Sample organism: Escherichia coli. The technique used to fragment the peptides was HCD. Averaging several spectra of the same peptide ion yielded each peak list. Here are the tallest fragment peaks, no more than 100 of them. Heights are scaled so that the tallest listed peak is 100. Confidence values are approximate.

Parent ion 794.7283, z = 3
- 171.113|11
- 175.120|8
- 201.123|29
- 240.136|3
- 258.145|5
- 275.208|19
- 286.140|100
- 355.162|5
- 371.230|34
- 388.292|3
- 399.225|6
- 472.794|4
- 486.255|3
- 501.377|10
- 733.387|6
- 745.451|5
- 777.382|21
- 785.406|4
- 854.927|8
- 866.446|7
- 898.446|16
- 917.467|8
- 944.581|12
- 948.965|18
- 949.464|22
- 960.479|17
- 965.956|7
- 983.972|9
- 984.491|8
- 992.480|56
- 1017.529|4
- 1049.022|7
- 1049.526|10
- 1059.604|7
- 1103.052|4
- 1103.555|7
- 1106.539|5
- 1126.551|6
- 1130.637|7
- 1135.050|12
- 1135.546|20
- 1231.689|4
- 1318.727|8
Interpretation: IGDISTSNEM[+15.9949]STADAKEDLIKK (prob. 0.99)
Bonds covered: 17 of 21
Protein match: Uncharacterized protein YahO (yahO, P75694)
Order not fixed by the main ion series: N8-E9, A15-K16, E17-D18
Ions assigned: b2 171.113 | int. IS 201.123 | a3 258.145 | y2 275.208 | b3 286.140 | a4 371.230 | y3 388.292 | b4 399.225 | y8^2+ 472.794 | b5 486.255 | y4 501.377 | y13^2+ 733.387 | y6 745.451 | y15^2+ 854.927 | y16-CH4SO^2+ 866.446 | y16^2+ 898.446 | y8 944.581 | y17^2+ 948.965 | y17^2+ 13C 949.464 | y18-CH4SO^2+ 960.479 | y18-NH3^2+ 983.972 | y18^2+ 992.480 | y19^2+ 1049.022 | y19^2+ 13C 1049.526 | y9 1059.604 | y21-CH4SO^2+ 1103.052 | y21-CH4SO^2+ 13C 1103.555 | y20^2+ 1106.539 | y10 1130.637 | y21^2+ 1135.050 | y21^2+ 13C 1135.546 | y11 1231.689 | y12 1318.727